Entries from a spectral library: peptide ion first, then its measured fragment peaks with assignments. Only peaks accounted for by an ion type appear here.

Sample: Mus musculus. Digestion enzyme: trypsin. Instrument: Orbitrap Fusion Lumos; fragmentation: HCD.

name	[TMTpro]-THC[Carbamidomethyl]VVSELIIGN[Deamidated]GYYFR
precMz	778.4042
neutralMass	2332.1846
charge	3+
#m/z (Th)  INTENSITY  ion
110.07  3  Imm-H
136.08  7  Imm-Y
175.12  11  y1
217.08  4  SE internal
232.11  5  C[Carbamidomethyl]V-CO internal
260.11  4  C[Carbamidomethyl]V internal
272.16  8  b2++
305.16  7  y2-NH3
322.19  3  y2
330.17  6  SEL internal
352.18  100  b3++
401.71  78  b4++
406.26  8  b1
451.25  51  b5++
468.22  5  y3-NH3
485.25  4  y3
485.76  39  b6-H2O++
494.76  18  b6++
515.33  4  a2
525.31  3  b2-H2O
543.32  28  b2
550.28  56  b7-H2O++
559.29  47  b7++
615.83  16  b8++
703.35  12  b3
705.34  71  y5
802.42  12  b4
820.36  19  y6
860.36  5  y7-NH3
877.39  56  y7
901.49  9  b5
990.47  39  y8
1103.55  21  y9
1117.57  6  b7
1216.64  8  y10
1230.65  4  b8
1345.67  3  y11
1432.71  8  y12
1433.71  8  y12 isotope
1531.79  3  y13
1532.79  3  y13 isotope
Reliability: 0.99

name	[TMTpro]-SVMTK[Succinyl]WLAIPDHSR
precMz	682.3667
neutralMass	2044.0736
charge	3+
#m/z (Th)  INTENSITY  ion
110.07  9  Imm-H
159.09  100  Imm-W
175.12  18  y1
262.15  5  y2
272.18  8  WL-CO internal
300.17  8  WL internal
305.22  6  whole tag
306.15  12  y5++
371.21  4  WLA internal
382.18  6  y3-NH3
392.25  11  b1
399.21  69  y3
467.26  18  b5-H2O++
476.26  6  b5++
491.32  21  b2
569.30  14  b6++
593.28  5  y5-H2O
594.26  15  y5-NH3
611.29  93  y5
622.36  34  b3
705.39  19  b4-H2O
723.41  30  b4
724.37  27  y6
795.41  66  y7
908.50  42  y8
923.52  9  a5
933.50  20  b5-H2O
951.51  69  b5
1094.57  28  y9
1137.60  12  b6
Reliability: 0.90

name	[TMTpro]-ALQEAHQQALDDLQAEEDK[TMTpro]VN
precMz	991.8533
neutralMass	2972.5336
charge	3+
#m/z (Th)  INTENSITY  ion
101.07  6  Imm-Q
110.07  61  Imm-H
257.12  8  QQ internal
266.13  13  HQ internal
305.21  29  whole tag
376.25  28  b1
394.18  7  HQQ internal
477.77  46  b6++
489.34  22  b2
541.80  79  b7++
596.82  10  b8-H2O++
605.83  76  b8++
617.40  27  b3
632.84  7  b9-NH3++
641.35  59  b9++
647.41  8  y3-NH3
664.43  24  y3
697.89  19  b10++
718.44  6  a4
746.44  69  b4
746.89  6  b11-NH3++
755.40  17  b11++
779.46  12  y4
789.48  10  a5
804.41  11  b12-NH3++
806.42  6  EEDK[TMTpro] internal
812.92  43  b12++
817.48  100  b5
869.46  10  b13++
926.54  13  a6
933.49  12  b14++
954.54  27  b6
1037.54  14  y6
1082.59  11  b7
1091.56  10  y7-NH3
1108.59  23  y7
1210.65  6  b8
1219.62  6  y8-NH3
1236.65  8  y8
1349.72  7  y9
Reliability: 0.99

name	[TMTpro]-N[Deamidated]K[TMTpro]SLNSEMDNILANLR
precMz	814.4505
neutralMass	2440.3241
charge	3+
#m/z (Th)  INTENSITY  ion
175.12  35  y1
305.21  25  whole tag
420.24  25  b1
473.28  14  y4
474.20  20  MDNI internal
586.37  16  y5
691.89  20  b7++
748.89  100  b8-NH3++
757.41  14  b8++
808.45  15  p-H2O+++
863.44  14  b10-NH3++
871.95  83  b10++
1011.55  34  y15++
1059.56  19  y9
1188.60  18  y10
1275.64  20  y11
1389.68  13  y12
1589.80  13  y14
Reliability: 0.99